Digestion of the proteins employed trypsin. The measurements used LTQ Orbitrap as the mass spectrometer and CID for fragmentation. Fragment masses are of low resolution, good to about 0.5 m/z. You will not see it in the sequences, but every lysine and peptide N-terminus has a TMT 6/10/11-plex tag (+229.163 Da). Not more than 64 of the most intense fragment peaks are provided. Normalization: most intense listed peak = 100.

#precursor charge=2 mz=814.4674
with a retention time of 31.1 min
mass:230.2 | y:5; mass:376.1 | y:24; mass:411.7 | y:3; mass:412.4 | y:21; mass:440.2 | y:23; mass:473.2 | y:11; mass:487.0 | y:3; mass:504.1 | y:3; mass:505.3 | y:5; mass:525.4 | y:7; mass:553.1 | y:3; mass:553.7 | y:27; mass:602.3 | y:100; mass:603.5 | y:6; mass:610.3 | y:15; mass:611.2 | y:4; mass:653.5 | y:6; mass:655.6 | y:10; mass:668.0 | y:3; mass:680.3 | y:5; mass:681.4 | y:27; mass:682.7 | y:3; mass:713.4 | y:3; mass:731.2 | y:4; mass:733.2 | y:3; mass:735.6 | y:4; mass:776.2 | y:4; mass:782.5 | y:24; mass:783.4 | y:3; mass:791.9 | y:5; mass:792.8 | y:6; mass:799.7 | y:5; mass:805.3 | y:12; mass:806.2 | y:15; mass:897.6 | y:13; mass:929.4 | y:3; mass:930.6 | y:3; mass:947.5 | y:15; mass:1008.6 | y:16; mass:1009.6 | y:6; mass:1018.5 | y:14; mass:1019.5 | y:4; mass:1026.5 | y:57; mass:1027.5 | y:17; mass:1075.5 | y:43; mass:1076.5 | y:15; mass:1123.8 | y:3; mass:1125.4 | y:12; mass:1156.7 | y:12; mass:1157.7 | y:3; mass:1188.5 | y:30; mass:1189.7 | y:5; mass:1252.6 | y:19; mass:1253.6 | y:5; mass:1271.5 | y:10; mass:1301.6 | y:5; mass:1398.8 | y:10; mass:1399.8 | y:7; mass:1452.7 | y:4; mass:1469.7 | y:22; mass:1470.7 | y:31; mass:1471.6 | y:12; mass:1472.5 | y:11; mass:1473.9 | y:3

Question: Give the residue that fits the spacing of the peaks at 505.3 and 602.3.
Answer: The spacing comes out at 97.0. That corresponds to proline (P), residue mass 97.1.

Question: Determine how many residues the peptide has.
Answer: It contains 11 residues.

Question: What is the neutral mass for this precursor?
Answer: 1626.920 Da, from (m/z − 1.00728) × 2.

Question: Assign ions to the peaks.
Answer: y1 +K 376.1; y2 +E 505.3; y3 +P 602.3; y4 +E 731.2; y6 +ES 947.5; y7 +A 1018.5; y8 +G 1075.5; y9 +L 1188.5; y10 +I 1301.6; b2 +PI 440.2; b4 +LG 610.3; b5 +A 681.4; b8 +ESE 1026.5; b10 +PE 1252.6; y4-H2O 713.4; y6-H2O 929.4; b8-H2O 1008.6; a3 525.4; a5 653.5; a6 782.5; parent-H2O 2+ 805.3; parent-NH3 2+ 806.2; y3 iso1 603.5; b4 iso1 611.2; b8-H2O iso1 1009.6; y7 iso1 1019.5; b8 iso1 1027.5; y8 iso1 1076.5; b10 iso1 1253.6

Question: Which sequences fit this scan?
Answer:
#1 PILGAESEPEK (0.99)

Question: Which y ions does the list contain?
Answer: y1, y2, y3, y4, y6, y7, y8, y9 and y10.

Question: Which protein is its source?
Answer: Germinal-center associated nuclear protein (MCM3AP, O60318), residues 156 to 166.